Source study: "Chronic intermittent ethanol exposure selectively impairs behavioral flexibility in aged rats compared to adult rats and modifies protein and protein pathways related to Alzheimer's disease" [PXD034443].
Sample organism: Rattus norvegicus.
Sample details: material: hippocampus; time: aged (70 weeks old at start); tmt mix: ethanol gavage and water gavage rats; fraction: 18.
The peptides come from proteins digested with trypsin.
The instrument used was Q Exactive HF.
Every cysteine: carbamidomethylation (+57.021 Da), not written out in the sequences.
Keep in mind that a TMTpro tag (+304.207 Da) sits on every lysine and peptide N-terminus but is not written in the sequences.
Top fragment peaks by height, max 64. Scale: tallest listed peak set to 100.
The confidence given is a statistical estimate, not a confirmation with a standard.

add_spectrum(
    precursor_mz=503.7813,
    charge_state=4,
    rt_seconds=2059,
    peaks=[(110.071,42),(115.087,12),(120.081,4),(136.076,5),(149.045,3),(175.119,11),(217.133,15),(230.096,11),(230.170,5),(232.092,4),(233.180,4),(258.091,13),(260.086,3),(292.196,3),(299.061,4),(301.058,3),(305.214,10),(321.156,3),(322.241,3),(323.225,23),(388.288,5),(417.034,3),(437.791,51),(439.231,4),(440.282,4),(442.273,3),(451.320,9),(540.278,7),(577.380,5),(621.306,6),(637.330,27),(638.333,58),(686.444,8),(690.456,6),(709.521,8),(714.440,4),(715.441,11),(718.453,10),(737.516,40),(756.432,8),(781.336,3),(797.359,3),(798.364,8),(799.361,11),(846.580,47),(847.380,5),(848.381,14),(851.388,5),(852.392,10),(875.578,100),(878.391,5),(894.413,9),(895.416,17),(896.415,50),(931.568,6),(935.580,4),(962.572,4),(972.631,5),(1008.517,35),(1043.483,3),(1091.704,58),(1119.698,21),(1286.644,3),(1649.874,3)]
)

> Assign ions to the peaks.
175.119 is y1, 439.231 is y3, 540.278 is y4, 637.330 is y5, 797.359 is y6, 894.413 is y7, 737.516 is b1, 437.791 is b2^2+, 292.196 is b2^3+, 321.156 is y2-17, 709.521 is a1, 846.580 is a2, 110.071 is immonium H, 120.081 is immonium F, 136.076 is immonium Y, 305.214 is whole tag

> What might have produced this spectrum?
{"KHPFPCPTTYR": 0.99}

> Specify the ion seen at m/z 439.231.
What appears at m/z 439.231 is y3, namely the last 3 residues (TYR), charge 1+.

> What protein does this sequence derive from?
NADPH--cytochrome P450 reductase (Por, P00388), residues 358 to 368.